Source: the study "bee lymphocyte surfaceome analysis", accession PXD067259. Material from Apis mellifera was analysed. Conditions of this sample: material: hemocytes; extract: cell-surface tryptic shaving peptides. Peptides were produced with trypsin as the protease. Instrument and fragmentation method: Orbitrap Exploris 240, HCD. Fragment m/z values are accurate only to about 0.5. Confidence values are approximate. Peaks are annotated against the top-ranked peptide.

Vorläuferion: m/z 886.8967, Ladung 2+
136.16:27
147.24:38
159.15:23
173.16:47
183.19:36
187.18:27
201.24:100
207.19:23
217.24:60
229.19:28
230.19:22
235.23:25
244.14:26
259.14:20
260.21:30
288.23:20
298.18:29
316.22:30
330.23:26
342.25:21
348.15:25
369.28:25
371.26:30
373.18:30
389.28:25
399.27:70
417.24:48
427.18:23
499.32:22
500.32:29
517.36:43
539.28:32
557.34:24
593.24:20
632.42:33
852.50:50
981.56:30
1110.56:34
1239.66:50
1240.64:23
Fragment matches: 147.24 [y1], 260.21 [y2], 389.28 [y3], 517.36 [y4], 632.42 [y5], 852.50 [y7], 981.56 [y8], 1110.56 [y9], 1239.66 [y10], 201.24 [b2], 348.15 [b3], 499.32 [y4-H2O], 500.32 [y4-NH3], 183.19 [b2-H2O], 330.23 [b3-H2O], 417.24 [b4-H2O], 173.16 [a2], 136.16 [immonium Y], 1240.64 [y10 M+1]
Candidates:
1) EAFSVEEEGYDQEIK (99%)
Modified residues: none
Molecular formula: C77H113N17O31
Error: +0.0 ppm
Backbone bonds with an ion: 11 of 14
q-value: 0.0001
Protein: DDRGK domain-containing protein 1 (552123, A0A7M7RB86)
Residues: 170-184
Precursor neutral mass: 1771.779 Da